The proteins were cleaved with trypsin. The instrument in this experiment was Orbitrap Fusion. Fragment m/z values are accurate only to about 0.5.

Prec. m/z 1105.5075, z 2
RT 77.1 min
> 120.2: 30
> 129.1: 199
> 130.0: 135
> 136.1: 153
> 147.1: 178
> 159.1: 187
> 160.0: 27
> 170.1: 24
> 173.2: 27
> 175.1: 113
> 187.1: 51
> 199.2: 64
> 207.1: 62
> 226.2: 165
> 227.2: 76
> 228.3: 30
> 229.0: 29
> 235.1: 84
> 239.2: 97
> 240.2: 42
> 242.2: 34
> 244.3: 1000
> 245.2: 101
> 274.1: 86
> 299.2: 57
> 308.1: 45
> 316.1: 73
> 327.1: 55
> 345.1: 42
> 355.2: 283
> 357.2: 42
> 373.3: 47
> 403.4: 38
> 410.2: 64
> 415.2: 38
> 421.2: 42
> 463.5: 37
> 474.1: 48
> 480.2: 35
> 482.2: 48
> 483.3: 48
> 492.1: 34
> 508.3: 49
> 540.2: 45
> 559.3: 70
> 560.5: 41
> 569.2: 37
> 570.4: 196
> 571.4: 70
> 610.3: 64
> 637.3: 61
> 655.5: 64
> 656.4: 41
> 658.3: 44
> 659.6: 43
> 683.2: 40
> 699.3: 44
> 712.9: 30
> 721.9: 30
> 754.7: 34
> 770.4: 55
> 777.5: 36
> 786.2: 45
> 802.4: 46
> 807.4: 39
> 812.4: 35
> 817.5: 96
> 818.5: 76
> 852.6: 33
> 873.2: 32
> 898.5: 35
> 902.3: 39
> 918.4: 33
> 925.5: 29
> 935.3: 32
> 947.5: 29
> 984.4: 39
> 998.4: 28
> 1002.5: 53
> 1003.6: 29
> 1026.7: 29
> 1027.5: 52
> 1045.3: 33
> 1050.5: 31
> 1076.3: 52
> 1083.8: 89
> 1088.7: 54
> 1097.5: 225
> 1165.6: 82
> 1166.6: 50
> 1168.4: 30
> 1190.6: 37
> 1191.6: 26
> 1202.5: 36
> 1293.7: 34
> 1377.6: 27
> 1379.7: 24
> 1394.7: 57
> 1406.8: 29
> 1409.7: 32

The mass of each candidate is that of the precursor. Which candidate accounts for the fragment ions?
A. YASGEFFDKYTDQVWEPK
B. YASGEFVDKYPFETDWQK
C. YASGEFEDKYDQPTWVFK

The answer is YASGEFFDKYTDQVWEPK, option A. b and y ions matched to peaks: 16 for A, 7 for B and 8 for C.

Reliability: 0.99
Ion assignments: y2 at 244.3; y3-H2O at 355.2; precursor-NH3^2 at 1097.5; y1-H2O at 129.1; immonium W at 159.1; y1 at 147.1; y2-H2O at 226.2; b14-H2O^2 at 817.5; b2 at 235.1; y9 at 1165.6; y4 at 559.3; a2 at 207.1; b6-H2O at 637.3; y8 at 1002.5; b9-H2O at 1027.5; y9+i at 1166.6; b5 at 508.3; y3 at 373.3; b7 at 802.4; b10-H2O at 1190.6; a5 at 480.2; y10 at 1293.7; immonium F at 120.2; y8+i at 1003.6